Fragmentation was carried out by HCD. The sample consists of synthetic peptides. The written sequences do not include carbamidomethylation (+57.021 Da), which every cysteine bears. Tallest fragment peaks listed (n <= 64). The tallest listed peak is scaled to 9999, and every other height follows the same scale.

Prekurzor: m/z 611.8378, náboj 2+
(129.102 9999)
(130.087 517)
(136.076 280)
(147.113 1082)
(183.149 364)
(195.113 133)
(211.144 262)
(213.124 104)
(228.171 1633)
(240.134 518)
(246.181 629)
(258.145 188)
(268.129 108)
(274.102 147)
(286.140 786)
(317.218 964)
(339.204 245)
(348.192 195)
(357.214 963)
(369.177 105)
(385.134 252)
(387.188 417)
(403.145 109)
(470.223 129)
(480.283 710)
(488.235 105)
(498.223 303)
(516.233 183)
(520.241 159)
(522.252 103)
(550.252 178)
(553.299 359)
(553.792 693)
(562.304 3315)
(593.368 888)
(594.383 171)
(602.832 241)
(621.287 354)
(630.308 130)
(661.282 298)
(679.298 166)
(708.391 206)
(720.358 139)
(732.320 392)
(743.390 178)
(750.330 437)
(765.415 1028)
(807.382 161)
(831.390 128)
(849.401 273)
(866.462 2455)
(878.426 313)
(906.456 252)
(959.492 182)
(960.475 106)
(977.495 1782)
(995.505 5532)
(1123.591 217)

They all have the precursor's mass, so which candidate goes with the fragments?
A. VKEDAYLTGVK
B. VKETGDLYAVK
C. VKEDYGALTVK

Final answer: B, VKETGDLYAVK. The number of matched b and y ions is 9 for A, 18 for B and 9 for C.

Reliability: very high
What each peak is: y(1)-H2O = 129.102, y(9) = 995.505, y(10)^2 = 562.304, y(8) = 866.462, b(9) = 977.495, b(2) = 228.171, y(1) = 147.113, y(7) = 765.415, y(3) = 317.218, b(3) = 357.214, y(5) = 593.368, GDL internal = 286.140, y(4) = 480.283, y(10)-NH3^2 = 553.792, y(2) = 246.181, y(1)-NH3 = 130.087, TGDL internal = 387.188, y(10)-H2O^2 = 553.299, imm Y = 136.076, b(2)-NH3 = 211.144, b(8) = 906.456, b(3)-H2O = 339.204, precursor-H2O^2 = 602.832, y(10) = 1123.591, y(6) = 708.391, LYA internal = 348.192, b(5)^2 = 258.145, b(9)-H2O = 959.492, b(7) = 743.390, TGD internal = 274.102, b(6) = 630.308, ETGD internal = 403.145, b(9)-NH3 = 960.475